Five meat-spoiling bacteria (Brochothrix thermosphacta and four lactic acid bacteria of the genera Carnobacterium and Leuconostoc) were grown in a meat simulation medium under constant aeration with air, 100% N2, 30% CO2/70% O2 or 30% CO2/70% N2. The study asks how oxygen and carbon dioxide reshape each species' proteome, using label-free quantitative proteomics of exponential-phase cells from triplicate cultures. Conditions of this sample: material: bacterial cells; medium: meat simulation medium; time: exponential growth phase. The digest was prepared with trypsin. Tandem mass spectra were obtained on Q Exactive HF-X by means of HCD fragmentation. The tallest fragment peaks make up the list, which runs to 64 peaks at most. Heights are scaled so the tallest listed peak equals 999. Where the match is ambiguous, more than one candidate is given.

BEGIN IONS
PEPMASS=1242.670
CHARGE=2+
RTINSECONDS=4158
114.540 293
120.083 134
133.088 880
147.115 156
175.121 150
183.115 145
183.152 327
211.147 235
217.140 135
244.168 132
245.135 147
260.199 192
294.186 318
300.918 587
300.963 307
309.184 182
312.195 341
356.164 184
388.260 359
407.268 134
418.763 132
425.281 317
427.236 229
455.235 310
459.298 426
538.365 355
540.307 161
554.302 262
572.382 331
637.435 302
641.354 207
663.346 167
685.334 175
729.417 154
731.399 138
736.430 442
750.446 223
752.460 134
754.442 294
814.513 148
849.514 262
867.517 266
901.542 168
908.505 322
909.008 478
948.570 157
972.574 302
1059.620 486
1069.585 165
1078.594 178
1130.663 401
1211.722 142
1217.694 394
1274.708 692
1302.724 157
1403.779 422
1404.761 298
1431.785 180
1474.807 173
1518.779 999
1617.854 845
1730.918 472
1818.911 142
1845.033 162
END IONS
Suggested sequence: (-17.03)-QMLVVDPMLATGGSAIMAIDALKR 90%
Modifications: cyclisation to pyroglutamate on the N-terminus | Explained intensity: 15% | Source protein: Uracil phosphoribosyltransferase (upp, A0A2R7ZYI6) | Location: 126-149 | Order not fixed by the main ion series: Q1-L3, P7-L9, G12-K23
Ion assignments: 909.008 is y18²⁺ 13C; 1403.779 is y14; 908.505 is y18²⁺; 455.235 is b4; 554.302 is b5; 427.236 is a4; 356.164 is b3; 1474.807 is y15; 1302.724 is y13; 175.121 is y1